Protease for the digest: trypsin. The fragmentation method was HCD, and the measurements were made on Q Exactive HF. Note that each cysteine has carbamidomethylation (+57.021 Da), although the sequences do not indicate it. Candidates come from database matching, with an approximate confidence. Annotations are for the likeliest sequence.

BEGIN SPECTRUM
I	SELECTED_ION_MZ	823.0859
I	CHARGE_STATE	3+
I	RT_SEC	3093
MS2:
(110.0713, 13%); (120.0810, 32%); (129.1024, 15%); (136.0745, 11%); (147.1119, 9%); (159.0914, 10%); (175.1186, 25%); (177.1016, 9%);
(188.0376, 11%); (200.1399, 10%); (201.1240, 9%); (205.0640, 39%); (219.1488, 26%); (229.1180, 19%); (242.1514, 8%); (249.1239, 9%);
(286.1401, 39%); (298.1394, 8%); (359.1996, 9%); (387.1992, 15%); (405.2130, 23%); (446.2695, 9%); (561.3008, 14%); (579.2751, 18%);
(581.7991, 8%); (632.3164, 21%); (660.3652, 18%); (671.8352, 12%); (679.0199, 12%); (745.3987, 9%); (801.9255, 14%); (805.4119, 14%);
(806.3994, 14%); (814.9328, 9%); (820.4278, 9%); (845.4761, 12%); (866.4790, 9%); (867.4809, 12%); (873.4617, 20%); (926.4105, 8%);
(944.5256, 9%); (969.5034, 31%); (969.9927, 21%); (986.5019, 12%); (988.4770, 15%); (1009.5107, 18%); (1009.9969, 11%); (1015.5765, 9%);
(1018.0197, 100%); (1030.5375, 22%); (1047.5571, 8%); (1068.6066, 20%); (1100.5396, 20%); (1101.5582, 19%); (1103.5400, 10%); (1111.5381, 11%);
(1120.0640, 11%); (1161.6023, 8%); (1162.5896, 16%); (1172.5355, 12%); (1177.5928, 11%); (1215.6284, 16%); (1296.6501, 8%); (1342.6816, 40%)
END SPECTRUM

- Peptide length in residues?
  22 residues.

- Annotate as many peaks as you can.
  175.1186 → y1 +R
359.1996 → y3 +PS
632.3164 → y5 +CL
745.3987 → y6 +I
873.4617 → y7 +Q
988.4770 → y8 +D
1101.5582 → y9 +L
1215.6284 → y10 +N
969.5034 → y17 2+
1018.0197 → y18 2+ +P
1120.0640 → y20 2+ +GF
1177.5928 → y21 2+ +D
229.1180 → b2 +LD
286.1401 → b3 +G
1103.5400 → b20 2+
805.4119 → y14-H2O 2+
1009.5107 → y18-NH3 2+
1111.5381 → y20-NH3 2+
201.1240 → a2
242.1514 → internal QI
120.0810 → Imm-F

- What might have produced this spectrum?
  LDGFPPGRPSLDNLDQICLPSR 99%
Likely interfering peptide: FVDGLMIHSGDPVNYYVDTAVR (3+), giving y4 446.2695, y5 561.3008, y6 660.3652, y9 1100.5396, b11 1172.5355, y11 1296.6501